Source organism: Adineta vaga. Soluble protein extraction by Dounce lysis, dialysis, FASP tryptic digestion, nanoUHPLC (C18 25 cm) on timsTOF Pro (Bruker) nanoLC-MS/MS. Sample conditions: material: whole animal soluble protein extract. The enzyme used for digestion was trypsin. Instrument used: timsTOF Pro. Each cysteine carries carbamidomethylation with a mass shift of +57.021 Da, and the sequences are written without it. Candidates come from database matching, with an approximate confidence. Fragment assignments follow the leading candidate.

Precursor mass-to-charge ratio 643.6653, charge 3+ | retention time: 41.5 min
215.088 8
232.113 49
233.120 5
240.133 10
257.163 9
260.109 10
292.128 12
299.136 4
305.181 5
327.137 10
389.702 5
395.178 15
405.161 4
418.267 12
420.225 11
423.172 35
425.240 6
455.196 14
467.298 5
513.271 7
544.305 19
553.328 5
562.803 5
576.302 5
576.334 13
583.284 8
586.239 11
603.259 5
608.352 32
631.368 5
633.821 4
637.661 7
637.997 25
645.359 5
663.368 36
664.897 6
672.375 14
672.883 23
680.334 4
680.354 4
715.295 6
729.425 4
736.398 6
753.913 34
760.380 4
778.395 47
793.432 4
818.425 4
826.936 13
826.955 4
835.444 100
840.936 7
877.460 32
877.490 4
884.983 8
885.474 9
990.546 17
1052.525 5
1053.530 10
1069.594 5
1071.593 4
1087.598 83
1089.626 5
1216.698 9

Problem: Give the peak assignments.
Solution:
305.181 → y3
418.267 → y4
576.334 → y6
663.368 → y7
778.395 → y8
389.702 → y8 2+
877.460 → y9
990.546 → y10
1087.598 → y11
544.305 → y11 2+
608.352 → y12 2+
672.375 → y13 2+
753.913 → y14 2+
835.444 → y15 2+
884.983 → y16 2+
260.109 → b2
423.172 → b3
586.239 → b4
1052.525 → b8
576.302 → b9 2+
633.821 → b10 2+
645.359 → y7-H2O
760.380 → y8-H2O
1069.594 → y11-H2O
826.936 → y15-NH3 2+
405.161 → b3-H2O
232.113 → a2
395.178 → a3
637.661 → parent-H2O 3+
637.997 → parent-NH3 3+
257.163 → int(QK)
292.128 → int(YQ)
327.137 → int(YY)
420.225 → int(YQK)
425.240 → int(PLVD)
455.196 → int(YYQ)
467.298 → int(QKPL)

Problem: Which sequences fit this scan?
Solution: CVYYQKPLVDSGTLGTK
P(correct): 99%

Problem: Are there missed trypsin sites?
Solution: No, none.

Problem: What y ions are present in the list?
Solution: y3, y4, y6, y7, y8, y9, y10, y11, y12, y13, y14, y15 and y16.